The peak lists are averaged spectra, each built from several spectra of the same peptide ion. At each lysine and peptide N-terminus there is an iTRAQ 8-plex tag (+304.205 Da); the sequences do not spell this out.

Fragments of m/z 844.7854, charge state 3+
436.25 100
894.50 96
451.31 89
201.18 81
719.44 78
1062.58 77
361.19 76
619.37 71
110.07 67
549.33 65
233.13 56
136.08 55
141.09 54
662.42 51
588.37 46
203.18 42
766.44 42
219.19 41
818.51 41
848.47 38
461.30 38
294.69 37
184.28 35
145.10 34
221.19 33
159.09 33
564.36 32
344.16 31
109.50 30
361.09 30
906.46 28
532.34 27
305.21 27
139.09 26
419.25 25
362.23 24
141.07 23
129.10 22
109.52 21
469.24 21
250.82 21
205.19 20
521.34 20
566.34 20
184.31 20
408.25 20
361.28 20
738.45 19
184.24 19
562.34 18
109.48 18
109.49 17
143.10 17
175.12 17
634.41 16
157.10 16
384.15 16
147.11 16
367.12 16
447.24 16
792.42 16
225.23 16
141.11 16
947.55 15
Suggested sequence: MLLGVEDPYTFNPYHK
Confidence: secure
Formula: C104[13C]14H178N26[15N]2O31S | Theoretical neutral mass: 2531.3344 Da | Explained intensity: 37% | Cleavages seen: 10 of 15 | Protein match: Glycerol-3-phosphate acyltransferase, chloroplastic (ATS1, Q43307) | Stretches of unproven order: P8-N12, P13-Y14
Fragment assignments:
436.25 100 <b1>
894.50 96 <unassigned>
451.31 89 <y1>
201.18 81 <unassigned>
719.44 78 <b4>
1062.58 77 <b7>
361.19 76 <unassigned>
619.37 71 <unassigned>
110.07 67 <immonium H>
549.33 65 <b2>
233.13 56 <unassigned>
136.08 55 <immonium Y>
141.09 54 <unassigned>
662.42 51 <b3>
588.37 46 <y2>
203.18 42 <unassigned>
766.44 42 <unassigned>
219.19 41 <unassigned>
818.51 41 <b5>
848.47 38 <y4>
461.30 38 <unassigned>
294.69 37 <y2++>
184.28 35 <unassigned>
145.10 34 <unassigned>
221.19 33 <unassigned>
159.09 33 <unassigned>
564.36 32 <unassigned>
344.16 31 <unassigned>
109.50 30 <unassigned>
361.09 30 <unassigned>
906.46 28 <unassigned>
532.34 27 <unassigned>
305.21 27 <whole tag>
139.09 26 <unassigned>
419.25 25 <unassigned>
362.23 24 <unassigned>
141.07 23 <unassigned>
129.10 22 <unassigned>
109.52 21 <unassigned>
469.24 21 <unassigned>
250.82 21 <unassigned>
205.19 20 <unassigned>
521.34 20 <a2>
566.34 20 <unassigned>
184.31 20 <unassigned>
408.25 20 <a1>
361.28 20 <unassigned>
738.45 19 <unassigned>
184.24 19 <unassigned>
562.34 18 <unassigned>
109.48 18 <unassigned>
109.49 17 <unassigned>
143.10 17 <unassigned>
175.12 17 <unassigned>
634.41 16 <a3>
157.10 16 <unassigned>
384.15 16 <unassigned>
147.11 16 <unassigned>
367.12 16 <unassigned>
447.24 16 <unassigned>
792.42 16 <unassigned>
225.23 16 <unassigned>
141.11 16 <unassigned>
947.55 15 <b6>

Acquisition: Sample organism: Arabidopsis thaliana. Fragmentation technique: HCD.